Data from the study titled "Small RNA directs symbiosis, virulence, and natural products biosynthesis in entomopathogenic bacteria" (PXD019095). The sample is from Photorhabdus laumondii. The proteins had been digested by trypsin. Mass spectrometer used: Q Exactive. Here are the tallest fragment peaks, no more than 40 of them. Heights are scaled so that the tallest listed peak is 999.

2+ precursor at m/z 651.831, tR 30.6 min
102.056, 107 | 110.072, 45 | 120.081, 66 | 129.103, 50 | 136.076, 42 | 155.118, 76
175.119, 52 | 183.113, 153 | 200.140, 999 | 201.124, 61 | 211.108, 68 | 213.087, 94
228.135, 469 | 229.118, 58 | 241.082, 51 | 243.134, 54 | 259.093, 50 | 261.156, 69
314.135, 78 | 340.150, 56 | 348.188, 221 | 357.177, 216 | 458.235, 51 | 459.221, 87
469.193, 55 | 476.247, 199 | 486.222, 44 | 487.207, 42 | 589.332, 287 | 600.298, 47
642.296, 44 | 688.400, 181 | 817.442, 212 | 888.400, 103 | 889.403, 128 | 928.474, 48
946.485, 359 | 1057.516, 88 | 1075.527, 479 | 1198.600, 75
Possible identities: {"NLEEEVIQSGGK": "99%"}
Calculated monoisotopic mass: 1301.6463 Da
Bonds covered: 8 of 11
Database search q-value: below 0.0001
From protein: LysR family transcriptional regulator (GPY51_02360, A0A6L9JG34)
Protein positions: 201-212
Taxon: Photorhabdus laumondii
Measured neutral mass: 1301.647 Da
Stretches of unproven order: N1-L2, G10-K12
Fragment assignments: 261.156 is y3 +GGK, 348.188 is y4 +S, 476.247 is y5 +Q, 589.332 is y6 +I, 688.400 is y7 +V, 817.442 is y8 +E, 946.485 is y9 +E, 1075.527 is y10 +E, 228.135 is b2 +NL, 357.177 is b3 +E, 486.222 is b4 +E, 129.103 is y1-H2O, 458.235 is y5-H2O, 459.221 is y5-NH3, 928.474 is y9-H2O, 1057.516 is y10-H2O, 211.108 is b2-NH3, 340.150 is b3-NH3, 469.193 is b4-NH3, 200.140 is a2, 201.124 is int(EV-CO), 229.118 is int(EV), 241.082 is int(EE-H2O), 243.134 is int(LE), 259.093 is int(EE), 487.207 is int(EEEV), 102.056 is imm. E